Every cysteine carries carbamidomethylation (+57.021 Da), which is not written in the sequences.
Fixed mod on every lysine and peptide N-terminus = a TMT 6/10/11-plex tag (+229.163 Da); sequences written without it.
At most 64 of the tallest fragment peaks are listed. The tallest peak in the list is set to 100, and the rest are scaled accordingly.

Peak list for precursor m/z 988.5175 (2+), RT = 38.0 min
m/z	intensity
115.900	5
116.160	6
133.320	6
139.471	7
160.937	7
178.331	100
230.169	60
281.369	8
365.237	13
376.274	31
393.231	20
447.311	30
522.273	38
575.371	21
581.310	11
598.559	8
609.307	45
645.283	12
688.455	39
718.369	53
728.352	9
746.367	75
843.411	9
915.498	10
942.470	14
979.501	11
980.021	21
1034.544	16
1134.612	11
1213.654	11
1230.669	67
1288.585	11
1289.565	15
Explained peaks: y1 at 376.274; y2 at 447.311; y3 at 575.371; y4 at 688.455; y7 at 1034.544; y9 at 1230.669; b1 at 393.231; b2 at 522.273; b3 at 609.307; b4 at 746.367; b5 at 843.411; b6 at 942.470; b9 at 1288.585; y9-NH3 at 1213.654; b4-H2O at 728.352; a1 at 365.237; a3 at 581.310; a4 at 718.369; precursor-H2O 2+ at 979.501; precursor-NH3 2+ at 980.021; intact tag at 230.169
Top candidate: YESHPVCADLQAK (confidence 0.99)
Mass error: -1.7 ppm; Explained intensity: 76%; Bond coverage: 10 of 12; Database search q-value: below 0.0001; Species: Homo sapiens

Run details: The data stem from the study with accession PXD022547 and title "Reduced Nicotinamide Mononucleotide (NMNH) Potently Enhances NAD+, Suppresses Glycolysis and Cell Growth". Sample origin: Homo sapiens. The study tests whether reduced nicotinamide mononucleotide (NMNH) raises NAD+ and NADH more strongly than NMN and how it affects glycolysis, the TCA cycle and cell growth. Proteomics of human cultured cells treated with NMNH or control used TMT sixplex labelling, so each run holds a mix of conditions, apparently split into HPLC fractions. Sample details: material: cultured cells. Protease used: trypsin. Acquisition details: instrument Orbitrap Fusion Lumos, fragmentation HCD.